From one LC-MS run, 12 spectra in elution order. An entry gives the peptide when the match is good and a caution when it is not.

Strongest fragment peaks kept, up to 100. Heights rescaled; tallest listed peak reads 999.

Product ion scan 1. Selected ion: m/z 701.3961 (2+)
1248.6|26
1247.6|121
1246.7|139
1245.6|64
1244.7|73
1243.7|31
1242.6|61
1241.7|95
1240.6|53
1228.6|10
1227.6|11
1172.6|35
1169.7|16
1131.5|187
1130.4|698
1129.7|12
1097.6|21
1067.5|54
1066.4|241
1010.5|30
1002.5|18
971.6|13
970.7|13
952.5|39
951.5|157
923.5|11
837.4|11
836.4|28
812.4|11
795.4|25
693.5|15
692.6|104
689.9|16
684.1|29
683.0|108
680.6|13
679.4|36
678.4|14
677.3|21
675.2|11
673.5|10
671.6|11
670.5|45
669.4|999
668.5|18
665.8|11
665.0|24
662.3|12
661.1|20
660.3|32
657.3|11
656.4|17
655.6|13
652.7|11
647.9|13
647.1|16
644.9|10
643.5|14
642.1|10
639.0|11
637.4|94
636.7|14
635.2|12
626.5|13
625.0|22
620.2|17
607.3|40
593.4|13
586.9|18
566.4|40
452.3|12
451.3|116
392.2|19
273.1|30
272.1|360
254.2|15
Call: [TMTpro]-SSQTQN[Deamidated]K[TMTpro], tentative
Assignments:
| m/z | ion |
|---|---|
| 566.4 | y(2) |
| 795.4 | y(4) |
| 1010.5 | y(6) |
| 607.3 | b(3) |
| 836.4 | b(5) |
| 951.5 | b(6) |
| 677.3 | y(3)-NH3 |
| 451.3 | y(1) or a(2) |
| 692.6 | p-H2O(2+) |
| 837.4 | b(5) isotope |
| 952.5 | b(6) isotope |

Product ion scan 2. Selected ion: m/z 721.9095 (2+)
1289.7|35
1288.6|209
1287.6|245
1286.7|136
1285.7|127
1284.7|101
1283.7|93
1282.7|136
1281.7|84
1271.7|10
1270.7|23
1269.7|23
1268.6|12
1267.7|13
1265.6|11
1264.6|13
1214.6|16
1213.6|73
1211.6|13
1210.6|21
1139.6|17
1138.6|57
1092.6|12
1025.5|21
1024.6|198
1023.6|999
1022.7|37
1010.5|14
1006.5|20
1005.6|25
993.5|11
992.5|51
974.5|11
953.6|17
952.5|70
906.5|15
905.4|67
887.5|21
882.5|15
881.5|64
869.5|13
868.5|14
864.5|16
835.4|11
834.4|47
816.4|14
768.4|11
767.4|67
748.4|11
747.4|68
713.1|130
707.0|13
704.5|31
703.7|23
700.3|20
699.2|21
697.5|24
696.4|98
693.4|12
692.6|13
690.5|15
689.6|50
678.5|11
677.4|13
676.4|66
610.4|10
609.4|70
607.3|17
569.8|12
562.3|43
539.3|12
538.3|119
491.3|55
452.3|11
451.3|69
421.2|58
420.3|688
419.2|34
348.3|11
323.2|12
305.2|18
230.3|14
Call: [TMTpro]-N[Deamidated]AANASASK[TMTpro], confident
Molecular formula: C48[13C]14H105N13[15N]4O21 | Bonds covered: 8 of 8 | Protein's organism: Homo sapiens
Assignments:
| m/z | ion |
|---|---|
| 451.3 | y(1) |
| 538.3 | y(2) |
| 609.4 | y(3) |
| 696.4 | y(4) |
| 767.4 | y(5) |
| 881.5 | y(6) |
| 952.5 | y(7) |
| 1023.6 | y(8) |
| 420.3 | b(1) |
| 491.3 | b(2) |
| 562.3 | b(3) |
| 676.4 | b(4) |
| 747.4 | b(5) |
| 834.4 | b(6) |
| 905.4 | b(7) |
| 992.5 | b(8) |
| 1005.6 | y(8)-H2O |
| 887.5 | b(7)-H2O |
| 713.1 | p-H2O(2+) |
| 421.2 | b(1) isotope |
| 452.3 | y(1) isotope |
| 539.3 | y(2) isotope |
| 610.4 | y(3) isotope |
| 677.4 | b(4) isotope |
| 697.5 | y(4) isotope |
| 748.4 | b(5) isotope |
| 768.4 | y(5) isotope |
| 835.4 | b(6) isotope |
| 882.5 | y(6) isotope |
| 906.5 | b(7) isotope |
| 953.6 | y(7) isotope |
| 993.5 | b(8) isotope |
| 1024.6 | y(8) isotope |

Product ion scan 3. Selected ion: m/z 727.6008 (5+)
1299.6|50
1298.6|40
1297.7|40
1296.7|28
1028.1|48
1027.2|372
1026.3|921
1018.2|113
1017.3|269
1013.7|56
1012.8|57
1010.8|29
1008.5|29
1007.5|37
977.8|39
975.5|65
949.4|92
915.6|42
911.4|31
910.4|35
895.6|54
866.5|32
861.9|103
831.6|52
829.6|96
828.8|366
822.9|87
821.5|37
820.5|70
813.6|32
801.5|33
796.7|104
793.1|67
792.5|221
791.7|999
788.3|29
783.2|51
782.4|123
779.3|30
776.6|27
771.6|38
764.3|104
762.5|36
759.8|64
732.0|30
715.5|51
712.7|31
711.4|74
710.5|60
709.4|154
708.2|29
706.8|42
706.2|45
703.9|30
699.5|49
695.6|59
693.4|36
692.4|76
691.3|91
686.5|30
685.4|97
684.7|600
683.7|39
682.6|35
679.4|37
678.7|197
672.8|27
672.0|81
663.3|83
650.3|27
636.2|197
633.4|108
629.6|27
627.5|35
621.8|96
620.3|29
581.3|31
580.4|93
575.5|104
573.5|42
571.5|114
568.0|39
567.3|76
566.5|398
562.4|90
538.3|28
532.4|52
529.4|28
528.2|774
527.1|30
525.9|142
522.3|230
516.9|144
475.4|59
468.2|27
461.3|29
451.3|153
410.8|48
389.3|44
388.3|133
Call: [TMTpro]-EDAAEETVK[TMTpro]PGPEEGTLEK[TMTpro]EEK[TMTpro] at M+2, confident
Molecular formula: C133[13C]28H263N29[15N]8O55 | Bonds covered: 13 of 21 | Protein's organism: Homo sapiens
Assignments:
| m/z | ion |
|---|---|
| 451.3 | y(1) |
| 580.4 | y(2) |
| 709.4 | y(3) |
| 571.5 | y(4)(2+) |
| 636.2 | y(5)(2+) |
| 633.4 | y(11)(3+) |
| 1026.3 | y(13)(2+) |
| 684.7 | y(13)(3+) |
| 828.8 | y(14)(3+) |
| 861.9 | y(15)(3+) |
| 620.3 | b(3) |
| 691.3 | b(4) |
| 820.5 | b(5) |
| 949.4 | b(6) |
| 525.9 | b(7)(2+) |
| 575.5 | b(8)(2+) |
| 791.7 | b(9)(2+) |
| 562.4 | y(2)-H2O |
| 663.3 | a(4) |
| 581.3 | y(2) isotope |
| 710.5 | y(3) isotope |
| 821.5 | b(5) isotope |

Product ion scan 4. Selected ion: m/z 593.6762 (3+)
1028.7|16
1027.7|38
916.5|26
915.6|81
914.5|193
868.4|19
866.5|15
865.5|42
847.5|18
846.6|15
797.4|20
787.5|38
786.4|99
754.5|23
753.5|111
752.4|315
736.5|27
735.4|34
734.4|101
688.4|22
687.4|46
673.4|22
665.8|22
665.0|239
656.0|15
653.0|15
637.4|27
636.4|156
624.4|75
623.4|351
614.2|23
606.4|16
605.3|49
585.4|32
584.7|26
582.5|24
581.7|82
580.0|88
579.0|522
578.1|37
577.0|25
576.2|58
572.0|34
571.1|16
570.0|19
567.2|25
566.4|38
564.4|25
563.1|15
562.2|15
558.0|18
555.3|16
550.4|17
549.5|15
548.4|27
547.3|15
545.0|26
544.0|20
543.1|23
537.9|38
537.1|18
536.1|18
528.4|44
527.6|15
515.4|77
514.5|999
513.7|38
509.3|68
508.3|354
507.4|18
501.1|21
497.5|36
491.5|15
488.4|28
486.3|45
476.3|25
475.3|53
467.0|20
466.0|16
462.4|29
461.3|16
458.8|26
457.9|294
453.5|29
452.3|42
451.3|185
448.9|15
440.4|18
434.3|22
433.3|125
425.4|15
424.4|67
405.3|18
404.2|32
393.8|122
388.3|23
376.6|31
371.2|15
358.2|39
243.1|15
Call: [TMTpro]-VAPDVQIEDGK[TMTpro], confident
Molecular formula: C66[13C]14H133N15[15N]4O25 | Bonds covered: 9 of 10 | Protein's organism: Homo sapiens
Assignments:
| m/z | ion |
|---|---|
| 451.3 | y(1) |
| 508.3 | y(2) |
| 623.4 | y(3) |
| 752.4 | y(4) |
| 865.5 | y(5) |
| 404.2 | b(1) |
| 475.3 | b(2) |
| 687.4 | b(4) |
| 786.4 | b(5) |
| 393.8 | b(5)(2+) |
| 914.5 | b(6) |
| 457.9 | b(6)(2+) |
| 1027.7 | b(7) |
| 514.5 | b(7)(2+) |
| 579.0 | b(8)(2+) |
| 636.4 | b(9)(2+) |
| 665.0 | b(10)(2+) |
| 605.3 | y(3)-H2O |
| 734.4 | y(4)-H2O |
| 433.3 | y(5)(2+) or y(1)-H2O |
| 452.3 | y(1) isotope |
| 509.3 | y(2) isotope |
| 606.4 | y(3)-H2O isotope |
| 624.4 | y(3) isotope |
| 753.5 | y(4) isotope |
| 787.5 | b(5) isotope |
| 866.5 | y(5) isotope |
| 915.6 | b(6) isotope |
| 1028.7 | b(7) isotope |

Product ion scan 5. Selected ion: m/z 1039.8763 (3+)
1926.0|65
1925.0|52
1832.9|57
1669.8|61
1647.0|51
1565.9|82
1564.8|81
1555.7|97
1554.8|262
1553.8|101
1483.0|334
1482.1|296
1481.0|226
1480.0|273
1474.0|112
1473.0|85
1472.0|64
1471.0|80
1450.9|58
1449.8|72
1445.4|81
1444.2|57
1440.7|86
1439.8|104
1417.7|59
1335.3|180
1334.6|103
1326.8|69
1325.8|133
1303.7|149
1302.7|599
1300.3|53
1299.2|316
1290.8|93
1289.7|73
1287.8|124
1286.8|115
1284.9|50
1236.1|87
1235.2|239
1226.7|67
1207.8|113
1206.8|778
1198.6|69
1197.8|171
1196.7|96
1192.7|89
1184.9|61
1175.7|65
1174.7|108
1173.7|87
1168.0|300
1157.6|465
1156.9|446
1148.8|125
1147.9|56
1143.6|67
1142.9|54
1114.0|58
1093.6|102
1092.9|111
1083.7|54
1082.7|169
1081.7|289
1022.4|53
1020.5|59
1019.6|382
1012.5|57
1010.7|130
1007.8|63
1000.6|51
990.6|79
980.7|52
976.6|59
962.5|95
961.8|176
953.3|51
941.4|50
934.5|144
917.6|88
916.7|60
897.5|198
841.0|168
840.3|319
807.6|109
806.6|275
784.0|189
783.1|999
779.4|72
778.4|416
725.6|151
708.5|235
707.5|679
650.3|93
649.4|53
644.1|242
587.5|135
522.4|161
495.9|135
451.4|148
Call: [TMTpro]-TSRPEN[Deamidated]AIIYNNNEDFQVGQAK[TMTpro], fairly confident
Molecular formula: C123[13C]14H215N33[15N]4O45 | Bonds covered: 15 of 21 | Protein's organism: Homo sapiens
Assignments:
| m/z | ion |
|---|---|
| 451.4 | y(1) |
| 522.4 | y(2) |
| 650.3 | y(3) |
| 707.5 | y(4) |
| 806.6 | y(5) |
| 934.5 | y(6) |
| 1081.7 | y(7) |
| 1196.7 | y(8) |
| 1325.8 | y(9) |
| 1439.8 | y(10) |
| 1553.8 | y(11) |
| 649.4 | b(3) |
| 990.6 | b(6) |
| 495.9 | b(6)(2+) |
| 1174.7 | b(8) |
| 1287.8 | b(9) |
| 1564.8 | b(11) |
| 783.1 | b(11)(2+) |
| 840.3 | b(12)(2+) |
| 961.8 | b(14)(2+) |
| 1092.9 | b(16)(2+) |
| 1156.9 | b(17)(2+) |
| 1334.6 | b(21)(2+) |
| 917.6 | y(6)-NH3 |
| 1157.6 | b(8)-NH3 |
| 1289.7 | b(20)-H2O(2+) |
| 962.5 | a(6) |
| 708.5 | y(4) isotope |
| 807.6 | y(5) isotope |
| 1082.7 | y(7) isotope |
| 1175.7 | b(8) isotope |
| 1326.8 | y(9) isotope |
| 1440.7 | y(10) isotope |
| 1565.9 | b(11) isotope |

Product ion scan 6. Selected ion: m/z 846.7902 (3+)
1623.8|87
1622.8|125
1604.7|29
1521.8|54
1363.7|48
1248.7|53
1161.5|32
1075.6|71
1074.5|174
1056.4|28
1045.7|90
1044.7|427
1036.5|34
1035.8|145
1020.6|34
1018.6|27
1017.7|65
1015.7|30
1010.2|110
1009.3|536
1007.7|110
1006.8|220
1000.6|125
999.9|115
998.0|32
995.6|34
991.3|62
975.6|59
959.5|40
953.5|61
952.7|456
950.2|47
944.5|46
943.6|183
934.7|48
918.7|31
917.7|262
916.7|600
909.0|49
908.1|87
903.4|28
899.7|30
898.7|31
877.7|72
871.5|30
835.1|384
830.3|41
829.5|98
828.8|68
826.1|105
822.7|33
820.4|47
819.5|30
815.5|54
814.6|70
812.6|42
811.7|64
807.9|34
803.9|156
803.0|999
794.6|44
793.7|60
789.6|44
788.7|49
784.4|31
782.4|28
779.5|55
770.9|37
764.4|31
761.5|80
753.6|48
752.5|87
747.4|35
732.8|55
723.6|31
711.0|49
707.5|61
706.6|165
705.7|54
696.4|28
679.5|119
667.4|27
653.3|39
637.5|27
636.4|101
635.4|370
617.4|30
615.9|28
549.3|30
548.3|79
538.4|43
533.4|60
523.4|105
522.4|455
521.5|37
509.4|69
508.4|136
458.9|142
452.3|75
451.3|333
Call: [TMTpro]-N[Deamidated]GASPNEVSSDGTTPLAIAK[TMTpro], fairly confident; alternatively [TMTpro]-NGASPN[Deamidated]EVSSDGTTPLAIAK[TMTpro], doubtful
Same sequence; the site is what is uncertain.
Molecular formula: C96[13C]14H182N24[15N]4O39 | Bonds covered: 12 of 19 | Protein's organism: Homo sapiens
Assignments for the first candidate:
| m/z | ion |
|---|---|
| 451.3 | y(1) |
| 522.4 | y(2) |
| 706.6 | y(4) |
| 819.5 | y(5) |
| 916.7 | y(6) |
| 458.9 | y(6)(2+) |
| 1017.7 | y(7) |
| 548.3 | b(3) |
| 975.6 | b(7) |
| 1074.5 | b(8) |
| 1161.5 | b(9) |
| 1248.7 | b(10) |
| 1363.7 | b(11) |
| 1521.8 | b(13) |
| 761.5 | b(13)(2+) |
| 1622.8 | b(14) |
| 1009.3 | b(18)(2+) |
| 1044.7 | b(19)(2+) |
| 898.7 | y(6)-H2O |
| 617.4 | b(4)-H2O |
| 829.5 | b(6)-NH3 |
| 752.5 | b(13)-H2O(2+) |
| 803.0 | b(14)-H2O(2+) |
| 908.1 | b(16)-H2O(2+) |
| 1035.8 | b(19)-H2O(2+) |
| 635.4 | y(3) or b(4) |
| 943.6 | b(17)-H2O(2+) or y(16)-H2O(2+) |
| 952.7 | y(16)(2+) or b(17)(2+) |
| 452.3 | y(1) isotope |
| 523.4 | y(2) isotope |
| 549.3 | b(3) isotope |
| 707.5 | y(4) isotope |
| 830.3 | b(6)-NH3 isotope |
| 917.7 | y(6) isotope |
| 1018.6 | y(7) isotope |
| 1075.6 | b(8) isotope |
| 1623.8 | b(14) isotope |

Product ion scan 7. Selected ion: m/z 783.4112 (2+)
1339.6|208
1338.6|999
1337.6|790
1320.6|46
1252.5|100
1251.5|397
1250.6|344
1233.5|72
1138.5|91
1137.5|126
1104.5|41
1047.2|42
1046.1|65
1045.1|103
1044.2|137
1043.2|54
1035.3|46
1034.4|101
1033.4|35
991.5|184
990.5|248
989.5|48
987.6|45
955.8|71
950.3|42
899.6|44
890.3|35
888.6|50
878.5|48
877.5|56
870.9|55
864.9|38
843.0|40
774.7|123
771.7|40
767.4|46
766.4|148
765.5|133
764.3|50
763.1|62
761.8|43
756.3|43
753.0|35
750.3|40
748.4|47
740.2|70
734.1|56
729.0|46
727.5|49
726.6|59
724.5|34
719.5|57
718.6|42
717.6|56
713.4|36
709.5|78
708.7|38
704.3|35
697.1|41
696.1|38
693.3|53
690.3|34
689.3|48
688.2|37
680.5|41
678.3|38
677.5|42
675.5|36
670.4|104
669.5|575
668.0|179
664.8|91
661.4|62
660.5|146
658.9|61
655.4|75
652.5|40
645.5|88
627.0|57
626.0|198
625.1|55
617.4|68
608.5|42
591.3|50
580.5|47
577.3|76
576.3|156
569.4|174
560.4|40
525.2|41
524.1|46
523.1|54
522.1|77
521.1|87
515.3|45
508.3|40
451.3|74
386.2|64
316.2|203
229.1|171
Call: [TMTpro]-NDNDNIFLSPL, confident
Molecular formula: C63[13C]7H109N15[15N]2O23 | Bonds covered: 5 of 10 | Protein's organism: Homo sapiens
Assignments:
| m/z | ion |
|---|---|
| 229.1 | y(2) |
| 316.2 | y(3) |
| 576.3 | y(5) |
| 877.5 | b(5) |
| 990.5 | b(6) |
| 1137.5 | b(7) |
| 1250.6 | b(8) |
| 1337.6 | b(9) |
| 1233.5 | b(8)-NH3 |
| 1320.6 | b(9)-NH3 |
| 774.7 | p-H2O(2+) |
| 577.3 | y(5) isotope |
| 991.5 | b(6) isotope |
| 1138.5 | b(7) isotope |

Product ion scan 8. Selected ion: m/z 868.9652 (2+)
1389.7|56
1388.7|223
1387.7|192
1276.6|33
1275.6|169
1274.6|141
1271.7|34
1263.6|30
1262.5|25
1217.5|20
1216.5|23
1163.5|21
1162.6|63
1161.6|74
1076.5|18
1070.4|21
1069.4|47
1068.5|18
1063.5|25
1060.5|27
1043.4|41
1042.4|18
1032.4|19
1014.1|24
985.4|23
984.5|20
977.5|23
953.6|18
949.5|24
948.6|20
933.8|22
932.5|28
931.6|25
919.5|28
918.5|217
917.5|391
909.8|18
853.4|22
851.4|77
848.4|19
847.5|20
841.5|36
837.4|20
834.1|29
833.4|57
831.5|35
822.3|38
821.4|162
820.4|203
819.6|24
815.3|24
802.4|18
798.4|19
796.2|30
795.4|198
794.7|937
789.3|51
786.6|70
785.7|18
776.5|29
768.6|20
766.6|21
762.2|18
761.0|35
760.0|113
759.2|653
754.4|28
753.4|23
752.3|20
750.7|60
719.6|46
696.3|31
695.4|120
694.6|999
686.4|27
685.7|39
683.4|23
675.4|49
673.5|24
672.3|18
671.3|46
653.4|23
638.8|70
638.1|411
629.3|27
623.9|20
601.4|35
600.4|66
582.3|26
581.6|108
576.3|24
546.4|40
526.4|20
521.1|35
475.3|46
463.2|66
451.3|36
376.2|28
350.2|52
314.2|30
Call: [TMTpro]-AVAENQPFLIEAM, fairly confident
Molecular formula: C72[13C]7H126N16[15N]2O23S | Bonds covered: 9 of 12 | Protein's organism: Homo sapiens
Assignments:
| m/z | ion |
|---|---|
| 350.2 | y(3) |
| 463.2 | y(4) |
| 576.3 | y(5) |
| 820.4 | y(7) |
| 1262.5 | y(11) |
| 376.2 | b(1) |
| 475.3 | b(2) |
| 546.4 | b(3) |
| 675.4 | b(4) |
| 789.3 | b(5) |
| 917.5 | b(6) |
| 1161.6 | b(8) |
| 1274.6 | b(9) |
| 1387.7 | b(10) |
| 802.4 | y(7)-H2O |
| 918.5 | b(6) isotope |
| 1162.6 | b(8) isotope |

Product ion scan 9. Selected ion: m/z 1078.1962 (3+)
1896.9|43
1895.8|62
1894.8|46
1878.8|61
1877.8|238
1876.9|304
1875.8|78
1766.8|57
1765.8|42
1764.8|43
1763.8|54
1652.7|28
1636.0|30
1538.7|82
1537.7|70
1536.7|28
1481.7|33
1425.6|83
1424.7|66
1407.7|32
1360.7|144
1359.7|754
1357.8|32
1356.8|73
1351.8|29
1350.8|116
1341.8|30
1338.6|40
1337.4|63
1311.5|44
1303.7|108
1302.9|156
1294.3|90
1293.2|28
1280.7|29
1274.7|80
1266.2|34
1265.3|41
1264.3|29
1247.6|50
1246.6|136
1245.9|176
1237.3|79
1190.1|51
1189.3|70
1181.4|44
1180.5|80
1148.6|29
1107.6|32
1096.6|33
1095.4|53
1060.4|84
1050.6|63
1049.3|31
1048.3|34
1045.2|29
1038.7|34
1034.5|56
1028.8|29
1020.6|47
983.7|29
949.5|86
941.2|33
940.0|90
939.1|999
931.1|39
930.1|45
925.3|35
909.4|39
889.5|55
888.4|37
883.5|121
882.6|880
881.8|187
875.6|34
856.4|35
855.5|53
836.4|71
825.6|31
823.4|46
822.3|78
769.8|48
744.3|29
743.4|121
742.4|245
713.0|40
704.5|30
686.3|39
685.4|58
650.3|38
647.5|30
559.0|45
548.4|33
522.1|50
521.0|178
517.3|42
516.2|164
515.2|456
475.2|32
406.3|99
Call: [TMTpro]-TPFTASGESEILDLEGDM[Oxidation]YLGGLPENR at M+1, confident
Molecular formula: C134[13C]7H220N32[15N]2O50S | Bonds covered: 17 of 26 | Protein's organism: Homo sapiens
Assignments:
| m/z | ion |
|---|---|
| 515.2 | y(4) |
| 685.4 | y(6) |
| 742.4 | y(7) |
| 855.5 | y(8) |
| 1280.7 | y(11) |
| 1337.4 | y(12) |
| 406.3 | b(1) |
| 650.3 | b(3) |
| 822.3 | b(5) |
| 909.4 | b(6) |
| 1095.4 | b(8) |
| 1311.5 | b(10) |
| 1424.7 | b(11) |
| 1537.7 | b(12) |
| 1652.7 | b(13) |
| 1894.8 | b(15) |
| 1107.6 | b(18)(2+) |
| 1245.9 | b(20)(2+) |
| 1302.9 | b(22)(2+) |
| 949.5 | b(7)-NH3 |
| 1876.9 | b(15)-H2O |
| 939.1 | b(15)-H2O(2+) |
| 475.2 | a(2) |
| 1060.4 | y(19)-NH3(2+) or y(19)-H2O(2+) |
| 1180.5 | b(19)-H2O(2+) or b(19)-NH3(2+) |
| 516.2 | y(4) isotope |
| 743.4 | y(7) isotope |
| 823.4 | b(5) isotope |
| 856.4 | y(8) isotope |
| 1096.6 | b(8) isotope |
| 1338.6 | y(12) isotope |
| 1538.7 | b(12) isotope |
| 1877.8 | b(15)-H2O isotope |
| 1895.8 | b(15) isotope |

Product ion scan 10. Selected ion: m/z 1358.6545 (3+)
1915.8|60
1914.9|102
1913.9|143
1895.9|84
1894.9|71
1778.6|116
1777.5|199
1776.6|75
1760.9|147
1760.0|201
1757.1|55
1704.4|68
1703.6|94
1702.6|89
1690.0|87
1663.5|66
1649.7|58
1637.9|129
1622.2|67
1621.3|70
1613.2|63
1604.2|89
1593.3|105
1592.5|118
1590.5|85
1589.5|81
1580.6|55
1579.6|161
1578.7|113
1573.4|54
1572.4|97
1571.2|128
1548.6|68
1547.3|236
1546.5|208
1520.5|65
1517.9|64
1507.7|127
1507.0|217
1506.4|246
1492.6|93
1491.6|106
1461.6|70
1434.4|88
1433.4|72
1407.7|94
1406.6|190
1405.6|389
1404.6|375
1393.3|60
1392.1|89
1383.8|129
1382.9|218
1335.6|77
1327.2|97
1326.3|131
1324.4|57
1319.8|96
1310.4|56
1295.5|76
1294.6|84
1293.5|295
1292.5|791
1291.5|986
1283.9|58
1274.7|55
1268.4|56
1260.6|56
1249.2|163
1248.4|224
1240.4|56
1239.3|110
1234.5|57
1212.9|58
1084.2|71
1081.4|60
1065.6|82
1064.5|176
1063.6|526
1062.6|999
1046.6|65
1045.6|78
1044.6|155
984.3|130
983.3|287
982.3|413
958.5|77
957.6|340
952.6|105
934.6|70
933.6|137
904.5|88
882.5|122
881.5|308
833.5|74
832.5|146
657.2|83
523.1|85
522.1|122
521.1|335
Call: [TMTpro]-LLSTITEPTSGGSC[Carbamidomethyl]DASLAEEASSLPLVSEESEMDR at M+1, fairly confident
Molecular formula: C162[13C]7H279N41[15N]2O68S2 | Bonds covered: 12 of 35 | Protein's organism: Homo sapiens
Assignments:
| m/z | ion |
|---|---|
| 982.3 | y(8) |
| 1081.4 | y(9) |
| 1291.5 | y(11) |
| 1404.6 | y(12) |
| 1491.6 | y(13) |
| 1578.7 | y(14) |
| 1649.7 | y(15) |
| 1506.4 | y(29)(2+) |
| 1571.2 | y(30)(2+) |
| 1621.3 | y(31)(2+) |
| 832.5 | b(5) |
| 933.6 | b(6) |
| 1062.6 | b(7) |
| 1260.6 | b(9) |
| 1894.9 | b(16) |
| 1248.4 | b(22)(2+) |
| 1546.5 | b(28)(2+) |
| 1044.6 | b(7)-H2O |
| 1239.3 | b(22)-H2O(2+) |
| 1326.3 | b(24)-H2O(2+) or y(25)-H2O(2+) |
| 833.5 | b(5) isotope |
| 934.6 | b(6) isotope |
| 983.3 | y(8) isotope |
| 1045.6 | b(7)-H2O isotope |
| 1063.6 | b(7) isotope |
| 1292.5 | y(11) isotope |
| 1405.6 | y(12) isotope |
| 1492.6 | y(13) isotope |
| 1895.9 | b(16) isotope |

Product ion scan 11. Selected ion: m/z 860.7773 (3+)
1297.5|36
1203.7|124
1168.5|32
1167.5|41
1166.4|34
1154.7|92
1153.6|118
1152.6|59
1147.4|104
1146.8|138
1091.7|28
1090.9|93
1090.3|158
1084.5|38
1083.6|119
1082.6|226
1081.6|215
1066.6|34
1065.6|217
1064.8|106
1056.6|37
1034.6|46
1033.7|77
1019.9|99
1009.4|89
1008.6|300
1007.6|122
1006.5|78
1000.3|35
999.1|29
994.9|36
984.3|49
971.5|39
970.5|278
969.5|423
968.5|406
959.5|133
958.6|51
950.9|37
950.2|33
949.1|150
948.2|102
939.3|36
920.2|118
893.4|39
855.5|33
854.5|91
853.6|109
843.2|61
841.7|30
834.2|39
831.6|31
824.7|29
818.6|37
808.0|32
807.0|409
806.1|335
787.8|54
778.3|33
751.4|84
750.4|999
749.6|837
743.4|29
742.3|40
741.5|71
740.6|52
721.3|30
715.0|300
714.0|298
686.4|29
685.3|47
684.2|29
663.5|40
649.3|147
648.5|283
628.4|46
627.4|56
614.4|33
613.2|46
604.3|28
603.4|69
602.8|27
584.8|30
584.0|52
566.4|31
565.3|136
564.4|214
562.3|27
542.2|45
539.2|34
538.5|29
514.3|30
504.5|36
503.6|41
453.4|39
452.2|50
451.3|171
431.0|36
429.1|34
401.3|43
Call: [TMTpro]-GEASEDLC[Carbamidomethyl]EMALDPELLLLR at M+2, fairly confident
Molecular formula: C104[13C]7H185N25[15N]2O38S2 | Bonds covered: 13 of 19 | Protein's organism: Homo sapiens
Assignments:
| m/z | ion |
|---|---|
| 401.3 | y(3) |
| 514.3 | y(4) |
| 627.4 | y(5) |
| 853.6 | y(7) |
| 968.5 | y(8) |
| 1081.6 | y(9) |
| 1152.6 | y(10) |
| 1008.6 | y(17)(2+) |
| 562.3 | b(3) |
| 778.3 | b(5) |
| 893.4 | b(6) |
| 1006.5 | b(7) |
| 1166.4 | b(8) |
| 648.5 | b(9)(2+) |
| 714.0 | b(10)(2+) |
| 749.6 | b(11)(2+) |
| 806.1 | b(12)(2+) |

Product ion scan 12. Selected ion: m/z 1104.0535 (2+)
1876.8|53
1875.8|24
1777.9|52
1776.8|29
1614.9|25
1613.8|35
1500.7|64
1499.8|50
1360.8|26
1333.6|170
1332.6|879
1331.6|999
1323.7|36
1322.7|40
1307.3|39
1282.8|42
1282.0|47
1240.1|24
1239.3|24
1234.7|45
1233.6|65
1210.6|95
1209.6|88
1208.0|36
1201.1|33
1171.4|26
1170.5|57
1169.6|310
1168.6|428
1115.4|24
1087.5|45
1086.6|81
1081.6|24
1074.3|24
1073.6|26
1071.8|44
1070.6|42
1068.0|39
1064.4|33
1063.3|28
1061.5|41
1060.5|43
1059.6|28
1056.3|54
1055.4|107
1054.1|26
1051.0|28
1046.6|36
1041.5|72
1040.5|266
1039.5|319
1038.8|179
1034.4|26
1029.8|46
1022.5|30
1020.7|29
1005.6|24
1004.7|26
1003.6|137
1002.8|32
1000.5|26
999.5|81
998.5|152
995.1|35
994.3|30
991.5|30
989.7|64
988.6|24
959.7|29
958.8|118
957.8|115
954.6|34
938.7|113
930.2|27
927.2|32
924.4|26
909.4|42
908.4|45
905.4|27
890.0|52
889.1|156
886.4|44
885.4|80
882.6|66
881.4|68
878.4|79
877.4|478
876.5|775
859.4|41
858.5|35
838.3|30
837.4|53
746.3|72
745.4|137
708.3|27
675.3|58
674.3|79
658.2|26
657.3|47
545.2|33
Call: [TMTpro]-LDS[Phospho]GQLGLYPANYVEAI, fairly confident
Molecular formula: C91[13C]7H153N20[15N]2O33P | Bonds covered: 8 of 16 | Protein's organism: Homo sapiens
Assignments:
| m/z | ion |
|---|---|
| 708.3 | y(6) |
| 876.5 | y(8) |
| 1039.5 | y(9) |
| 1209.6 | y(11) |
| 1322.7 | y(12) |
| 885.4 | b(5) |
| 998.5 | b(6) |
| 1168.6 | b(8) |
| 1331.6 | b(9) |
| 1499.8 | b(11) |
| 1613.8 | b(12) |
| 1776.8 | b(13) |
| 1875.8 | b(14) |
| 858.5 | y(8)-H2O |
| 859.4 | y(8)-NH3 |
| 1022.5 | y(9)-NH3 |
| 1070.6 | b(8)-H3PO4 |
| 1233.6 | b(9)-H3PO4 |
| 1777.9 | b(14)-H3PO4 |
| 877.4 | y(8) isotope |
| 886.4 | b(5) isotope |
| 999.5 | b(6) isotope |
| 1040.5 | y(9) isotope |
| 1169.6 | b(8) isotope |
| 1234.7 | b(9)-H3PO4 isotope |
| 1323.7 | y(12) isotope |
| 1332.6 | b(9) isotope |
| 1614.9 | b(12) isotope |

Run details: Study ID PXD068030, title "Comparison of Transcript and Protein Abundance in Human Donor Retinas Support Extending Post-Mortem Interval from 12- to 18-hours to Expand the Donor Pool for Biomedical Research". Organism of origin: Homo sapiens. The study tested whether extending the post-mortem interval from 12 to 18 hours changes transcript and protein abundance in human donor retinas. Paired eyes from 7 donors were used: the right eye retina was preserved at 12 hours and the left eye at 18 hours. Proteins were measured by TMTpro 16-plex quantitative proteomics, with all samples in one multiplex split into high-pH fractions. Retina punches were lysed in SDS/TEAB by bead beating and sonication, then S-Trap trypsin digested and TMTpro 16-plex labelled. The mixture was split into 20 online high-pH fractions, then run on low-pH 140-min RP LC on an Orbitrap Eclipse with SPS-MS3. Experimental condition: material: retina (macular punch inferior to fovea); mixed in multiplex: post-mortem interval 12 h and 18 h, 7 donors; fraction: high pH fraction 21% acetonitrile. The digesting enzyme was trypsin. Spectra were acquired by CID fragmentation; the instrument was Orbitrap Eclipse. Low-resolution MS/MS; allow 0.5 m/z on fragment masses.